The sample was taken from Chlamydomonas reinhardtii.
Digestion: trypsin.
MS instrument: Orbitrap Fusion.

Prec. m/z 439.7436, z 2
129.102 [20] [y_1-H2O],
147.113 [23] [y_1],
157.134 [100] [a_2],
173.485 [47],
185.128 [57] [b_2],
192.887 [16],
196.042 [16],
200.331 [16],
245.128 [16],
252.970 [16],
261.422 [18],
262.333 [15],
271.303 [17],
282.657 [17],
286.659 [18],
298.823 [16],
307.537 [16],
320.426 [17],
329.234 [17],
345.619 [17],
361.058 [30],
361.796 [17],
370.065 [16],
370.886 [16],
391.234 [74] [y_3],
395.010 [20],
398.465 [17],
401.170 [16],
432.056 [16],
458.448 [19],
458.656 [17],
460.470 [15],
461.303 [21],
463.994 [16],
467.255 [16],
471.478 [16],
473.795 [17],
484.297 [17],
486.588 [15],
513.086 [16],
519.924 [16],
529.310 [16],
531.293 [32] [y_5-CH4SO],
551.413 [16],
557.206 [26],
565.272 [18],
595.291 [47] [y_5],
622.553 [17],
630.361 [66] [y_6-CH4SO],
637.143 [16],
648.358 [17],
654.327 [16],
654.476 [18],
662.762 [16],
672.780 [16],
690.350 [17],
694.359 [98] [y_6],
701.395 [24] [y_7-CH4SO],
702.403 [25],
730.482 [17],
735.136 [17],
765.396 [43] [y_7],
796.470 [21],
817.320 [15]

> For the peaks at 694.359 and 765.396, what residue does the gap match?
A difference of 71.037 is observed; it matches alanine (A), residue mass 71.037.

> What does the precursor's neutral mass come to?
(m/z − 1.00728) × 2 = 877.473 Da.

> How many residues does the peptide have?
8 residues in total.

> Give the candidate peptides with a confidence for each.
1. LAVGM[Oxidation]PFK [99%]